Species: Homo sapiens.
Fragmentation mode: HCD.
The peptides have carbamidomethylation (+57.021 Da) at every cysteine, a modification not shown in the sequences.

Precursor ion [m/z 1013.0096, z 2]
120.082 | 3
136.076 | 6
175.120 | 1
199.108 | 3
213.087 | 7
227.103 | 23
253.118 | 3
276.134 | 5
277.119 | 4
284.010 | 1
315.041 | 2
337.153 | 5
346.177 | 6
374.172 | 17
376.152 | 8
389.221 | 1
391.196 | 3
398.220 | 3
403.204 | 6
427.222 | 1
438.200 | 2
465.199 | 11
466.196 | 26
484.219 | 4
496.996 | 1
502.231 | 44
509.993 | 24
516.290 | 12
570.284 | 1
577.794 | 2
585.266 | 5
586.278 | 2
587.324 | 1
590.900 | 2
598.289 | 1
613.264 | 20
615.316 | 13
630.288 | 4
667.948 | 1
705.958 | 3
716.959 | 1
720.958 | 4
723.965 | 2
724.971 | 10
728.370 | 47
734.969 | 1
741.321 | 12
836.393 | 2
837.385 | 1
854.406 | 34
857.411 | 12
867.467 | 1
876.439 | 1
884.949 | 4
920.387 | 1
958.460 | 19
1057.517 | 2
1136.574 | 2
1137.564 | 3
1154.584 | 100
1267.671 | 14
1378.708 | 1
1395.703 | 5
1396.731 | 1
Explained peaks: y1 +R at 175.120 | y3 +NN at 403.204 | y4 +I at 516.290 | y6 +PD at 728.370 | y7 +E at 857.411 | y8 +T at 958.460 | y9 +V at 1057.517 | y10 +P at 1154.584 | y10^2 at 577.794 | y11 +L at 1267.671 | y15^2 at 884.949 | b5 at 630.288 | y10-H2O at 1136.574 | y10-NH3 at 1137.564 | y12-NH3 at 1378.708 | y15-NH3^2 at 876.439 | b3-NH3 at 337.153 | b4-NH3 at 466.196 | b5-NH3 at 613.264 | b6-NH3 at 741.321 | b7-NH3 at 854.406 | int PE-CO at 199.108 | int PD at 213.087 | int PE at 227.103 | int FQ at 276.134 | int EF at 277.119 | int PEF at 374.172 | int FQL at 389.221 | int PVTE at 427.222 | int QPEF at 502.231 | int PEFQL at 615.316 | F immonium at 120.082
Sequences that fit:
1) QQPEFQLPVTEPDINNR	99%
Elemental formula: C88H137N25O30
Calculated mass: 2023.9963 Da
Matched intensity: 79%
Protein match: Protein Smaug homolog 1 (SAMD4A, Q9UPU9)
Residues: 679-695
Neutral mass: 2024.005 Da
Order not fixed by the main ion series: P3-F5, P12-D13